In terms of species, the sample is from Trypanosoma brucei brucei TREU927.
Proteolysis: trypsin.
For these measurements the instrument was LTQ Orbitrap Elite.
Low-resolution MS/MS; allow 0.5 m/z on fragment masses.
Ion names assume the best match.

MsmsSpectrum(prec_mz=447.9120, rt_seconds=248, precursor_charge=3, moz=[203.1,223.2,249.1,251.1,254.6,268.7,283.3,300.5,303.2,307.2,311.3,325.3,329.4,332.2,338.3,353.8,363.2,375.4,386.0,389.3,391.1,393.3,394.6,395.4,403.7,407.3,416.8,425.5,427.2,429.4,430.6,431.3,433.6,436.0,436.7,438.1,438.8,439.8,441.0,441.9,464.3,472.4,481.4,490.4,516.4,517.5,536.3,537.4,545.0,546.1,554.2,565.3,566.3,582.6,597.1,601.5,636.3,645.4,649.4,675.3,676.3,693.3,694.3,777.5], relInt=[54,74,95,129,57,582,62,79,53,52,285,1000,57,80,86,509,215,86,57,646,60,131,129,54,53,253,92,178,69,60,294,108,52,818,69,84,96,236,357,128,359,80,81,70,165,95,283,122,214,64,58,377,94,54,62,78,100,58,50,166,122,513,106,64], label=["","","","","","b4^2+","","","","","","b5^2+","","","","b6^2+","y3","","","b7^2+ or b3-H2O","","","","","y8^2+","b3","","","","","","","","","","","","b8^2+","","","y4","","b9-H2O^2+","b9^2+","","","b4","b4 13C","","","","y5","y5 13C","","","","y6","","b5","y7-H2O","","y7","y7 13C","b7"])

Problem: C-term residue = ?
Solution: Arginine (R)

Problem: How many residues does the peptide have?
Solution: Its length is 12 residues.

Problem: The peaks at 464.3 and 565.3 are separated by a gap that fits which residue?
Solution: Peak-to-peak difference 101.0; matches threonine (T), residue mass 101.0.

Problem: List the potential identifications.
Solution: RLHELGATTSTR
Est. probability: 99%

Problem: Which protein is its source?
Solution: RNA editing associated helicase 2 (REH2, Q581T1), residues 1788 to 1799.

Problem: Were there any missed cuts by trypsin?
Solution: Yes; the enzyme missed 1, after R1.